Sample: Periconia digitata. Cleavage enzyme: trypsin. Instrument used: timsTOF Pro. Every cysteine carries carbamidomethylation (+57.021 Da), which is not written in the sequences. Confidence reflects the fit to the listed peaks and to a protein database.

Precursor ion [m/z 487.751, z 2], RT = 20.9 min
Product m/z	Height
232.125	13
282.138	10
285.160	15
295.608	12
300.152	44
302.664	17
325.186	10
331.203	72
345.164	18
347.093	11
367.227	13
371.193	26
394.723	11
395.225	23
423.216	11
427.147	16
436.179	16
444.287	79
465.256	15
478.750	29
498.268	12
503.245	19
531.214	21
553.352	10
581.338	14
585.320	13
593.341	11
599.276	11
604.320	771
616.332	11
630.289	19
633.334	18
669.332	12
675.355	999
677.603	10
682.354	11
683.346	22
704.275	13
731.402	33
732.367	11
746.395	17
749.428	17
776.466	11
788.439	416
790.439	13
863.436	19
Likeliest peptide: GELACIVGR
Probability correct: 99%
Bond coverage: 5 of 8; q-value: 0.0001; Protein's organism: Periconia digitata; Order not fixed by the main ion series: G1-E2, V7-R9
Peak identities: 331.203 y3; 444.287 y4; 604.320 y5; 302.664 y5 2+; 675.355 y6; 788.439 y7; 394.723 y7 2+; 300.152 b3; 371.193 b4; 531.214 b5; 282.138 b3-H2O; 478.750 p-H2O 2+